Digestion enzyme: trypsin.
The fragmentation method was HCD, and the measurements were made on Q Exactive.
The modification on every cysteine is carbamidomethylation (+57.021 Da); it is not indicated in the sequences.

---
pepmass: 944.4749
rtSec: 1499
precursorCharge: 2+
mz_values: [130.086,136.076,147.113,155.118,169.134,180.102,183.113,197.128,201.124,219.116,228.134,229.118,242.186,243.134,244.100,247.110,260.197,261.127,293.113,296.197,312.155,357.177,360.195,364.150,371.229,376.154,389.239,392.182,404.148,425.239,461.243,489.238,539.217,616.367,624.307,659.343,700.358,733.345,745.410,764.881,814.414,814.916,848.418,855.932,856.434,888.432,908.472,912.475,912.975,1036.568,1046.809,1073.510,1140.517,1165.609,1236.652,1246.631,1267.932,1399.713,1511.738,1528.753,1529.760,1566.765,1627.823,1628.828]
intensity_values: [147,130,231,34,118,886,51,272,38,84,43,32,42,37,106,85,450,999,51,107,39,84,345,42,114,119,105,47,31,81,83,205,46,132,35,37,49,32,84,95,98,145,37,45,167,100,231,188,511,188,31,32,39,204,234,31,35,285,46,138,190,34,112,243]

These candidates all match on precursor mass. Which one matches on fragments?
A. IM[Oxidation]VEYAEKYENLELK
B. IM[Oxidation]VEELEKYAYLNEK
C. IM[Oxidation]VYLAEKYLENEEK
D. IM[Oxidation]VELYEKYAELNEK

The answer is A. The b and y ions that match come to 18 for A, 10 for B, 7 for C and 10 for D.

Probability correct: 99%
Explained peaks: 147.113 -> y(1)+ +K, 260.197 -> y(2)+ +L, 389.239 -> y(3)+ +E, 616.367 -> y(5)+ +NL, 745.410 -> y(6)+ +E, 908.472 -> y(7)+ +Y, 1036.568 -> y(8)+ +K, 1165.609 -> y(9)+ +E, 1236.652 -> y(10)+ +A, 1399.713 -> y(11)+ +Y, 700.358 -> y(11)++, 1528.753 -> y(12)+ +E, 764.881 -> y(12)++, 1627.823 -> y(13)+ +V, 814.414 -> y(13)++, 261.127 -> b(2)+ +IM[Oxidation], 360.195 -> b(3)+ +V, 489.238 -> b(4)+ +E, 130.086 -> y(1)-NH3+, 242.186 -> y(2)-H2O+, 371.229 -> y(3)-H2O+, 1511.738 -> y(12)-NH3+, 197.128 -> b(2)-CH4SO+, 296.197 -> b(3)-CH4SO+, 425.239 -> b(4)-CH4SO+, 659.343 -> b(6)-CH4SO+, 461.243 -> a(4)+, 912.475 -> p-CH4SO++, 201.124 -> VE-CO internal, 219.116 -> M[Oxidation]V-CO internal, 228.134 -> NL internal, 229.118 -> VE internal, 243.134 -> LE internal, 247.110 -> M[Oxidation]V internal, 293.113 -> EY internal, 357.177 -> ENL internal, 364.150 -> EYA internal, 376.154 -> M[Oxidation]VE internal, 392.182 -> VEY internal, 539.217 -> M[Oxidation]VEY internal, 136.076 -> immonium Y, 814.916 -> y(13)++ isotope, 1529.760 -> y(12)+ isotope